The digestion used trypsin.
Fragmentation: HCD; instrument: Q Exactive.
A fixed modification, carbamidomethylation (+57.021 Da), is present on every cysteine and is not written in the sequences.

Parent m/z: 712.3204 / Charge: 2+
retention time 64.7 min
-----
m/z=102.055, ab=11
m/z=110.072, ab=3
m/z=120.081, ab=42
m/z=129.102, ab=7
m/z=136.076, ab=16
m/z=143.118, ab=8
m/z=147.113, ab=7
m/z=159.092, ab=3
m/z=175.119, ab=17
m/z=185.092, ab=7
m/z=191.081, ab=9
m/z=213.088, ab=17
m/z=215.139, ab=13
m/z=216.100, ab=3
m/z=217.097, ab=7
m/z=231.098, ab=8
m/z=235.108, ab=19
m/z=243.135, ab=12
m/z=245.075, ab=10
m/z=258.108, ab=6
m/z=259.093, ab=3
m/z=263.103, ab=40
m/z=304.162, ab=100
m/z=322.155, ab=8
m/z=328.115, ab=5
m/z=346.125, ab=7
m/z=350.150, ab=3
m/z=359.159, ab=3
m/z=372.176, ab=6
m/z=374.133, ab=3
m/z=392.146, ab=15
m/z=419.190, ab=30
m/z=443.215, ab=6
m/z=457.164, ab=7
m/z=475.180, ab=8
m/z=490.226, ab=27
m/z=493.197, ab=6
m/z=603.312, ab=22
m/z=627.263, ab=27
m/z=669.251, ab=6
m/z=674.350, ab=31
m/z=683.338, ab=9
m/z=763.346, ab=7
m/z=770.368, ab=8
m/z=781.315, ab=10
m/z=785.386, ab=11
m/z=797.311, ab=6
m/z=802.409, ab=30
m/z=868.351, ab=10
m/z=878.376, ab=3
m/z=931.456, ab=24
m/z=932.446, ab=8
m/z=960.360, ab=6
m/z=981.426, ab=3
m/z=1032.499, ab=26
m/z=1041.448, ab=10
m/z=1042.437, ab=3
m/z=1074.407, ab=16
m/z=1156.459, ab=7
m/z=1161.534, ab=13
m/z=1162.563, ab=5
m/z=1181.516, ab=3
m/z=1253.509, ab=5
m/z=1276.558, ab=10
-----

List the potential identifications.
FDETEQALAN(+0.98)ER (prob. 99%)

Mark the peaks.
102.055	immonium E
120.081	immonium F
175.119	y1+
213.088	int(ET-H2O)
231.098	int(ET)
235.108	a2+
245.075	int(DE)
258.108	int(EQ)
263.103	b2+
304.162	y2+
328.115	int(DET-H2O)
346.125	int(DET)
359.159	int(TEQ)
374.133	b3-H2O+
392.146	b3+
419.190	y3+
475.180	b4-H2O+
490.226	y4+
493.197	b4+
603.312	y5+
674.350	y6+
785.386	y7-NH3+
802.409	y7+
931.456	y8+
1032.499	y9+
1161.534	y10+
1276.558	y11+